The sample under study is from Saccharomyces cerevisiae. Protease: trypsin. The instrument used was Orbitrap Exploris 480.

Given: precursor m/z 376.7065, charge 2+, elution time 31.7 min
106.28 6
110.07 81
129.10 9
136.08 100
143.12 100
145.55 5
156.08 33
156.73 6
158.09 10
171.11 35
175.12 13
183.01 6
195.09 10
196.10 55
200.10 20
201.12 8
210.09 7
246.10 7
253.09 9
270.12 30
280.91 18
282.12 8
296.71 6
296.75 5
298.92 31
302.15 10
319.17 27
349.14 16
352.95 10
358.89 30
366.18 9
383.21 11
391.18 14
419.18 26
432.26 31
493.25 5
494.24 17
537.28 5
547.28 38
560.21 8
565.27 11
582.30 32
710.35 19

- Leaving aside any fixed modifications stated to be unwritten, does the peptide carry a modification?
  The answer is no.

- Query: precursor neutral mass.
  751.398 Da = 2 × (m/z − 1.00728).

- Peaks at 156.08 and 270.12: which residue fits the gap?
  A difference of 114.04 is observed; it matches asparagine (N), residue mass 114.04.

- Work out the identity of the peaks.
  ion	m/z
y1	156.08
y2	270.12
y3	383.21
y5	582.30
b2	171.11
y2-NH3	253.09
y3-NH3	366.18
y4-H2O	493.25
y4-NH3	494.24
y5-NH3	565.27
a2	143.12
imm(H)	110.07

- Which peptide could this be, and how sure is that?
  AVAQLNH (prob. 0.95)

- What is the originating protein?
  D-lactate dehydrogenase [cytochrome] 1, mitochondrial (DLD1, P32891), residues 410 to 416.

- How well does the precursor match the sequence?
  The calculated m/z comes out at 376.7061, for an error of +1.0 ppm.

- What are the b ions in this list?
  b2.